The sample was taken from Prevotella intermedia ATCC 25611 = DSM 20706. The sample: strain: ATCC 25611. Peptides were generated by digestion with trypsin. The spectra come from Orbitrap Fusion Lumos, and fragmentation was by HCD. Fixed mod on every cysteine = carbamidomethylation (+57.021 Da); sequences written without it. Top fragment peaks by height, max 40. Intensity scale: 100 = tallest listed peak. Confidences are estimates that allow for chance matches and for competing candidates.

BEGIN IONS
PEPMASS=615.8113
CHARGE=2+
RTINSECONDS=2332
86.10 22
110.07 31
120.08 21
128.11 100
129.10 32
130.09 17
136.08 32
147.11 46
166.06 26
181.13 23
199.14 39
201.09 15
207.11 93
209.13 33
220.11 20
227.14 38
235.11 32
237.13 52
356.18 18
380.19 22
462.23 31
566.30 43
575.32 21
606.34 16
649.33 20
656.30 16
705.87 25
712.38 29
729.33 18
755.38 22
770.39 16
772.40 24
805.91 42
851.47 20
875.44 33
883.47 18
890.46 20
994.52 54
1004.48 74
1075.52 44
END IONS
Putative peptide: (ac)-LAEYHLWEK, highly likely
Molecular formula: C59H83N13O16 | Cleavages seen: 7 of 8 | Measured neutral mass: 1229.608 Da
Peak labels: 86.10 is imm(L/I) | 110.07 is imm(H) | 128.11 is a(1) | 129.10 is y(1)-H2O | 130.09 is y(1)-NH3 | 136.08 is imm(Y) | 147.11 is y(1) | 199.14 is a(2) | 201.09 is int(AE) | 209.13 is b(2)-H2O | 227.14 is b(2) | 356.18 is b(3) | 462.23 is y(3) | 575.32 is y(4) | 656.30 is b(5) | 712.38 is y(5) | 875.44 is y(6) | 1004.48 is y(7) | 1075.52 is y(8)